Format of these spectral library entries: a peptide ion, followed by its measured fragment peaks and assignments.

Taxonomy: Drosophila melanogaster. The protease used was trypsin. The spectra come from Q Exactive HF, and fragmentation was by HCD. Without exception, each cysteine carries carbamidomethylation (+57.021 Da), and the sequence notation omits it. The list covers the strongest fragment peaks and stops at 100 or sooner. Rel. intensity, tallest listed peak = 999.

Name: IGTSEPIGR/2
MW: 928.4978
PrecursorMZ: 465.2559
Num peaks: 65
69.071 70
70.066 72 imm(P)
72.081 168
74.061 87 imm(T)
84.045 66 imm(E-H2O)
84.081 35
86.088 10
86.097 999 imm(L/I)
101.071 15
102.056 30 imm(E)
110.072 68
126.290 12
129.102 32
130.087 10
131.082 10 internal GT-CO
136.076 11
143.082 14
143.118 57 a2
147.113 19
159.077 41 internal GT
159.113 11
161.092 32 internal TS-CO
171.077 65 internal TS-H2O
171.112 163 b2
175.119 54 y1
183.149 35 internal PI-CO
189.087 43 internal TS
199.071 12 internal SE-H2O
210.087 15
211.144 18 internal PI
217.082 30 internal SE
221.642 54 y4 2+
226.155 18
227.139 15
228.098 36
232.140 69 y2
272.161 16 b3
274.406 14
300.118 61
302.750 11
339.130 36
340.186 12 internal EPI
341.182 12 b4-H2O
357.140 45
362.027 13
367.137 30
371.199 32 y7-H2O 2+
390.704 29
399.709 191 y8-H2O 2+
415.202 30
424.269 11 y4-H2O
425.250 45 y4-NH3
438.208 37
442.277 641 y4
452.212 15
456.252 15 precursor-H2O 2+
470.224 14 b5-H2O
553.307 18 y5-H2O
571.321 107 y5
658.353 167 y6
697.384 10
758.737 11
759.397 75 y7
798.411 47 y8-H2O
816.420 175 y8
Match confidence: very strong

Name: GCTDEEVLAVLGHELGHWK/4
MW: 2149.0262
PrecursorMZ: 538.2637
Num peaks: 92
149.045 71
154.351 80
157.134 272 internal LA-CO
159.092 722 imm(W)
167.055 60
167.093 81 internal GH-CO
171.076 131
171.113 104 internal AV
178.062 65
184.052 64
184.687 54
185.128 388 internal LA
185.165 292 internal VL-CO
189.088 102 internal TD-CO
190.065 84 a2
195.088 130 internal GH
201.033 257
201.123 77
204.954 59
213.160 128 internal VL
217.081 368 internal TD
218.059 298 b2
219.921 70
219.936 72
219.944 90
219.972 809
219.993 114
228.096 84
239.175 102
241.082 75 internal EE-H2O
245.076 89 internal DE
259.092 81 internal EE
281.051 91
284.198 415 internal VLA
288.172 87
299.061 667
301.061 580
308.171 136 internal LGH
316.167 76 y2-NH3
324.128 69 internal GHE
328.113 77 internal TDE-H2O
333.192 695 y2
346.122 210 internal TDE
346.976 68
352.293 78
358.161 77 internal EEV
416.037 106
417.033 332
434.136 90 b4
437.215 146 internal LGHE
453.734 479 y7 2+
454.160 84
470.250 136 y3
475.167 219 internal TDEE
482.243 652 y8 2+
505.105 132
527.271 386 y4
545.166 135 b5-H2O
551.292 74
565.191 72
583.198 125
588.320 710 y10 2+
607.317 142
615.344 71
623.839 902 y11 2+
631.294 80
640.355 310 y5
656.191 82
674.208 103 b6-H2O
680.386 628 y12 2+
682.267 268
692.224 564 b6
693.508 61
720.400 75
744.381 124
751.390 81 y6-H2O
769.402 561 y6
771.394 78
791.289 255 b7
817.367 72
843.439 129
886.479 92
906.453 298 y7
914.481 254
930.454 69
963.483 999 y8
985.041 65
1027.572 122
1076.554 524 y9
1077.573 290
1176.630 65
1246.656 89 y11
Match confidence: very strong

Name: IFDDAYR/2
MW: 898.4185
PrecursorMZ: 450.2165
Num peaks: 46
69.071 34
70.066 62
72.082 115
74.061 25
84.045 15
84.081 87
86.097 999 imm(L/I)
89.072 44
98.985 12
110.072 29
115.087 14
120.081 179 imm(F)
129.102 163
130.087 27
136.075 65 imm(Y)
141.103 12
147.113 64
157.097 10
157.134 139
158.092 11 y1-NH3
173.129 13
175.119 116 y1
185.129 91
185.165 237
200.139 30
213.160 99
221.128 35
233.165 106 a2
234.122 12
274.248 12
302.752 11
304.162 12
355.068 46
360.224 22
409.219 79 y3
431.260 27
467.224 68
502.297 38
524.245 69 y4
573.337 61
614.293 40
639.277 94 y5
672.404 15
686.419 108
715.338 58
786.352 51 y6
Match confidence: very strong

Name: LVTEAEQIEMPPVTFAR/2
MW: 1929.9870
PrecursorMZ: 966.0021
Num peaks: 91
147.113 13
155.081 12
175.119 47 y1
185.165 86 a2
201.087 49 internal EA
201.122 13 internal VT
202.082 11
203.103 12 internal TE-CO
213.160 88 b2
219.918 58
219.944 43
231.097 71 internal TE
242.149 10 internal QI
243.134 11 internal IE
246.156 36 y2
258.107 33 internal EQ
284.123 25 internal TEA-H2O
294.181 10 internal PPV
296.198 47 b3-H2O
302.134 120 internal TEA
314.169 25
314.207 39 b3
329.145 65 internal AEQ
353.181 13 internal EQI-H2O
371.192 33 internal EQI
388.162 28
393.225 41 y3
400.256 20
401.202 33 internal VTEA
413.168 37
415.218 28
425.242 53 b4-H2O
431.177 47 internal TEAE
440.179 12
442.226 14
443.257 43
458.187 29 internal EAEQ
494.273 109 y4
496.277 48 b5-H2O
501.241 10
514.286 52 b5
526.248 35
530.245 12
541.222 13
544.261 33
559.239 41
571.271 35
615.338 10 a6
625.325 52 b6-H2O
627.299 11
643.327 67 b6
654.304 46
655.297 13
660.354 13
672.326 52
690.392 58 y6
727.410 27
753.382 46 b7-H2O
754.370 13 b7-NH3
769.440 12 y7-H2O
770.422 82 y7-NH3
771.393 111 b7
783.360 10
785.400 22
787.447 999 y7
866.458 22 b8-H2O
884.470 43 b8
885.458 25
900.443 22
918.486 328 y8
991.478 32
1013.511 27 b9
1029.518 62 y9-H2O
1047.272 14
1047.529 660 y9
1160.614 357 y10
1162.607 30
1270.656 35 y11-H2O
1271.644 67 y11-NH3
1288.674 173 y11
1293.601 23
1314.704 11
1315.688 24
1382.686 23
1399.703 10 y12-H2O
1400.704 27
1417.722 160 y12
1488.749 90 y13
1617.794 25 y14
1718.848 32 y15
1719.853 40 y15 isotope
Match confidence: very strong

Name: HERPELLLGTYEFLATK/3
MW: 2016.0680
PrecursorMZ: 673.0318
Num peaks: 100
146.096 135
147.113 253 y1
171.113 66 internal LG
173.128 68
175.119 99
183.113 60
191.117 176
197.128 40
199.181 53 internal LL-CO
201.123 277
212.139 45
219.113 44
227.176 43 internal LL
229.118 113
230.149 45 y2-H2O
233.165 167 internal FL-CO
237.123 109 internal TY-CO
242.150 116
243.134 40 internal EL
244.164 49
248.161 349 y2
259.180 203
261.158 54 internal FL
265.119 68 internal TY
267.109 58 b2
274.233 59
276.132 63
293.112 130 internal YE
302.772 50
311.162 38
312.181 47
319.196 354 y3
325.155 351 b5 2+
367.701 334
381.648 40
381.698 632 b6 2+
423.207 110 b3
424.244 418
432.280 209 y4
438.240 987 b7 2+
440.182 57 internal YEF
480.781 129
487.768 67
494.784 241 b8 2+
523.292 152 b9 2+
551.804 46
564.812 160 b10-H2O 2+
573.817 143 b10 2+
579.356 261 y5
580.342 52
618.363 58
649.305 276 b5
655.345 42 b11 2+
667.355 56 precursor-NH3 3+
676.340 62
690.387 46 y6-H2O
708.393 336 y6
711.346 53
719.870 251 b12 2+
734.384 52
739.414 57
759.365 49
762.391 734 b6
764.379 64
766.430 58
774.421 151
779.398 54
782.372 43
784.906 49
785.440 41
793.399 151 b13 2+
805.386 39
829.944 53
830.448 106
837.461 116
847.483 290 a7
871.456 297 y7
875.474 999 b7
878.487 53
881.499 41
895.480 48
918.467 50
940.508 42 y16 2+
957.539 53
960.560 106 a8
972.503 141 y8
973.520 45
974.520 161
988.553 197 b8
1011.524 68 y9-H2O
1012.507 45 y9-NH3
1029.524 617 y9
1045.577 177 b9
1047.553 39
1124.579 66
1125.577 125 y10-NH3
1128.605 51 b10-H2O
1142.604 213 y10
1144.630 47
1146.634 45 b10
Match confidence: very strong

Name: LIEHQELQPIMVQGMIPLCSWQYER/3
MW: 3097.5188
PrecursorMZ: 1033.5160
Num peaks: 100
228.133 21 internal VQ
242.151 23 internal LQ
244.095 24
258.108 20 internal QE
258.367 34
258.393 31
276.065 61
285.155 24 internal VQG
302.761 28
317.127 21 internal QGM
323.268 26
332.191 21
341.146 71
342.186 29 internal PIM
357.178 39
371.178 28 internal PLC
423.134 73
432.232 21 b7 2+
440.214 29
445.277 23
467.227 26 y3
485.238 31
496.763 21
515.331 470
519.189 23
522.201 104
544.788 36 b9 2+
545.298 21
556.267 37
559.274 134
587.330 26
601.338 55 b10 2+
618.266 24
619.785 107 y9 2+
621.269 21
627.312 65
636.309 23
661.277 22
666.854 30 b11 2+
675.281 37
676.328 34 y10 2+
712.299 23
719.413 31
750.382 69 b6
758.613 21
798.399 96
808.932 126 b14 2+
809.421 88
827.393 30
831.851 23
836.417 355
863.462 86 b7
865.446 21 b15-H2O 2+
868.391 34 y6
870.435 67
878.413 21
880.498 22
919.517 24
949.499 126
962.519 34
963.525 35 a8
974.490 23 b8-NH3
991.518 356 b8
1027.473 27
1028.431 98 y7
1048.564 36
1049.564 90
1050.583 28
1119.611 33
1141.521 38 y8
1169.535 27
1179.580 24
1201.647 103 b10
1206.652 105
1234.643 22
1238.565 999 y9
1305.155 35
1305.679 211
1306.134 67
1306.713 137
1320.642 31
1332.704 78 b11
1351.646 104 y10
1359.615 24
1369.656 23
1404.749 21
1427.693 30 y23-H2O 2+
1431.770 31 b12
1482.675 33 y11
1518.822 24
1519.830 32
1537.747 54
1539.716 132 y12
1541.732 25
1664.183 26
1664.625 22
1667.789 35 y13
1668.747 30
1680.662 23
1860.994 25 b16
Match confidence: very strong